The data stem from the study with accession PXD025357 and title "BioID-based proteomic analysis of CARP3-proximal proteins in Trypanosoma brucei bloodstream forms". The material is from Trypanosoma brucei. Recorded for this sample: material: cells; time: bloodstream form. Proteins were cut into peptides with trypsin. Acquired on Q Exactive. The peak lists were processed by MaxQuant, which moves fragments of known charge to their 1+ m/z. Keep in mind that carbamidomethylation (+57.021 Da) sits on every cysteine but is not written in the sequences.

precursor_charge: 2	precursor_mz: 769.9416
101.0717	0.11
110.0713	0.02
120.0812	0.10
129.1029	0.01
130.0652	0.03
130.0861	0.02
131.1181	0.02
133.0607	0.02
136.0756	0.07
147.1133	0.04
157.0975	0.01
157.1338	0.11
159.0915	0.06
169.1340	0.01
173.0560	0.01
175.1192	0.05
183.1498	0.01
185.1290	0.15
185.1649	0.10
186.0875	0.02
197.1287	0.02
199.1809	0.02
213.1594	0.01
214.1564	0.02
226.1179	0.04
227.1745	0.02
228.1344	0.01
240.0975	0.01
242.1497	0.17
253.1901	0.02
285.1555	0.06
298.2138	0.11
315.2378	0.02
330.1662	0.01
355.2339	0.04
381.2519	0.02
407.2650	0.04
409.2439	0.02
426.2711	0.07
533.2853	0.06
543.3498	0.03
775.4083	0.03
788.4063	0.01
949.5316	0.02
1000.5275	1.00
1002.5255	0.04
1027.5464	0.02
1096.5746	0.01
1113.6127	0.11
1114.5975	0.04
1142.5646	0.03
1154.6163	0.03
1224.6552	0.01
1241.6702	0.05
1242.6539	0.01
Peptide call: ALLQLPQLEGVMAR
Confidence: 0.99
Modified residues: none
Monoisotopic mass: 1537.8650 Da
Precursor mass error: +2.3 ppm
Bond coverage: 7 of 13
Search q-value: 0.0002
Residues whose order the peaks leave open: A1-L2, P6-Q7, L8-E9, G10-A13
Fragment matches: 101.0717 = imm(Q); 129.1029 = internal GV-CO; 157.0975 = internal GV; 157.1338 = a2; 175.1192 = y1; 185.1290 = b2; 199.1809 = internal LL-CO; 214.1564 = internal LQ-CO; 226.1179 = internal PQ; 227.1745 = internal LL; 242.1497 = internal LQ; 298.2138 = b3; 355.2339 = internal LLQ; 409.2439 = b4-NH3; 426.2711 = b4; 533.2853 = y5; 775.4083 = y7; 1000.5275 = y9; 1096.5746 = y10-NH3; 1113.6127 = y10; 1241.6702 = y11